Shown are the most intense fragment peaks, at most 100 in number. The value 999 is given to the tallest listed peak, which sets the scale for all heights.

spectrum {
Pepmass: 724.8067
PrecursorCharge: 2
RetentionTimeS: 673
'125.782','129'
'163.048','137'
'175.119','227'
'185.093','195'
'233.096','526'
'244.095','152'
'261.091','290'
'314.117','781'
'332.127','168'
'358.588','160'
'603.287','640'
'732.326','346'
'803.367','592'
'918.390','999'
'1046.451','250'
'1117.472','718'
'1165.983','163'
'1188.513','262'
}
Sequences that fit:
* EMAAQDAEGQQDR, 99%
Molecular formula: C55H89N19O25S
Calculated monoisotopic mass: 1447.5998 Da
Precursor error: -0.6 ppm
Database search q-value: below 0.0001
Measured neutral mass: 1447.599 Da
Residues the ladder does not order: E1-M2, G9-D12
Peak identities:
918.390 → y8
314.117 → b3-H2O
1117.472 → y10
603.287 → y5
803.367 → y7
233.096 → a2
732.326 → y6
261.091 → b2
1188.513 → y11
1046.451 → y9
175.119 → y1
332.127 → b3
244.095 → int. QD

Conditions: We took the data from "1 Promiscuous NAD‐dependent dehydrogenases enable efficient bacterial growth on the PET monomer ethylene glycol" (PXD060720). This sample is of Paracoccus denitrificans SD1 origin. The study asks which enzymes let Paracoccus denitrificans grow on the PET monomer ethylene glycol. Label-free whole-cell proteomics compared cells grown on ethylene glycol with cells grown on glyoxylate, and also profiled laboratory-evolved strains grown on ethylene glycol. Sample conditions: material: cells. Cleavage enzyme: trypsin. Which instrument and fragmentation? Orbitrap Exploris 480 and HCD.